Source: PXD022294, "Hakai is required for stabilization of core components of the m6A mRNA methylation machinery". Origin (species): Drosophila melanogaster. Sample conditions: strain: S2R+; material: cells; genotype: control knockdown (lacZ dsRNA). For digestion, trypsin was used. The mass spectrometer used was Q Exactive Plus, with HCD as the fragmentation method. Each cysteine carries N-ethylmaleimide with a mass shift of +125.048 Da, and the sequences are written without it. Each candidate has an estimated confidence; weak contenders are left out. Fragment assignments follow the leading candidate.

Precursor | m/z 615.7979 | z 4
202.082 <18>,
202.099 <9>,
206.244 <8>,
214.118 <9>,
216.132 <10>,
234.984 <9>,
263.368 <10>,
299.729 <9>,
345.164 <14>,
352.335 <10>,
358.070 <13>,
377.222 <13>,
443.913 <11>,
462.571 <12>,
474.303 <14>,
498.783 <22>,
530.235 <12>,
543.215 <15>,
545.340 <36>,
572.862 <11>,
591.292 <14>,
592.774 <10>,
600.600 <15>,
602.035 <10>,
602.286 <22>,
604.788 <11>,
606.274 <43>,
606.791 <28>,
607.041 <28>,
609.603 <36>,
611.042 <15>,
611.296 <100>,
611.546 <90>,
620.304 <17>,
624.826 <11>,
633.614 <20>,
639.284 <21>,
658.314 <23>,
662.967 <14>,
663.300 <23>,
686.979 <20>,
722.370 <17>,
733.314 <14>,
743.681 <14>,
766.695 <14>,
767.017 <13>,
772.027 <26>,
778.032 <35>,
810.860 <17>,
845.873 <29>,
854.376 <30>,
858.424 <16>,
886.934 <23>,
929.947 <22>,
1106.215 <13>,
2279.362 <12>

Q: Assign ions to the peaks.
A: 474.30 = y(5), 545.34 = y(6), 377.22 = y(8)²⁺, 498.78 = y(11)²⁺, 624.83 = y(13)²⁺, 462.57 = y(14)³⁺, 591.29 = y(20)³⁺, 929.95 = y(21)²⁺, 620.30 = y(21)³⁺, 658.31 = y(22)³⁺, 778.03 = y(26)³⁺, 216.13 = b(2), 602.29 = b(6), 345.16 = b(7)²⁺, 810.86 = b(18)²⁺, 854.38 = b(19)²⁺, 639.28 = b(21)³⁺, 662.97 = b(22)³⁺, 772.03 = b(26)³⁺, 611.30 = precursor-H2O⁴⁺, 611.55 = precursor-NH3⁴⁺, 202.08 = SN internal, 214.12 = AAA internal, 663.30 = b(22)³⁺+i

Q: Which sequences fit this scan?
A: KSNASNSGGGGTGHHDGVSHAAAAGKK
Chance of being right: 0.99

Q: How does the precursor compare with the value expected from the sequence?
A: By calculation the m/z is 615.7985, which means an error of -1.0 ppm.